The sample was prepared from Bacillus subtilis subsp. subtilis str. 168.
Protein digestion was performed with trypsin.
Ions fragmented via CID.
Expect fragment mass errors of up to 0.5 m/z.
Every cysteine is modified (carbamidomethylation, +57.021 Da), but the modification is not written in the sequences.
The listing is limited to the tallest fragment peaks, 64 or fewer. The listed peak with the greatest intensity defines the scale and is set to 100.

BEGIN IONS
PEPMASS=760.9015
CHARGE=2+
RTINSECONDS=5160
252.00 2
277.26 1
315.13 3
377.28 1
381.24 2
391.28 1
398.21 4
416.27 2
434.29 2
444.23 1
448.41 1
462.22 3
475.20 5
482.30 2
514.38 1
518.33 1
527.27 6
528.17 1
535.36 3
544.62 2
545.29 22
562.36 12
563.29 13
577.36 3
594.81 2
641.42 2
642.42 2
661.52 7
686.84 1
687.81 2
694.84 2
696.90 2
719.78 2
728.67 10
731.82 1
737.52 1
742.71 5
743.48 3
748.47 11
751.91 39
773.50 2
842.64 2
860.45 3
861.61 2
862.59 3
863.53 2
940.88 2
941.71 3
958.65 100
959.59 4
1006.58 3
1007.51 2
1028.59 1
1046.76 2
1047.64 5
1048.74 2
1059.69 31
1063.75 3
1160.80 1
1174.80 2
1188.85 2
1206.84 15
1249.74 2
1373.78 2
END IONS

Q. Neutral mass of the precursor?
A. Multiplying (m/z − 1.00728) by 2 gives a neutral mass of 1519.788 Da.

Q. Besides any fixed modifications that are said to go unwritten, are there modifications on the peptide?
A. Modifications to report: none.

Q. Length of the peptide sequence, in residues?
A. The peptide has 16 residues.

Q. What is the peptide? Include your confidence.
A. AGGEFTPLSVSGASLK
Posterior probability: 99%

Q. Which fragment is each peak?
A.
| m/z | ion |
|---|---|
| 475.20 | y5 |
| 562.36 | y6 |
| 661.52 | y7 |
| 748.47 | y8 |
| 958.65 | y10 |
| 1059.69 | y11 |
| 1206.84 | y12 |
| 696.90 | y14 2+ |
| 315.13 | b4 |
| 462.22 | b5 |
| 563.29 | b6 |
| 860.45 | b9 |
| 1174.80 | b13 |
| 434.29 | a5 |
| 535.36 | a6 |
| 545.29 | b6-H2O or y6-NH3 |
| 751.91 | prec-H2O 2+ |

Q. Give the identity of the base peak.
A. The identity of the m/z 958.65 peak is y10: the last 10 residues (PLSVSGASLK), charge 1+.

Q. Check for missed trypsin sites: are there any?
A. Count: 0.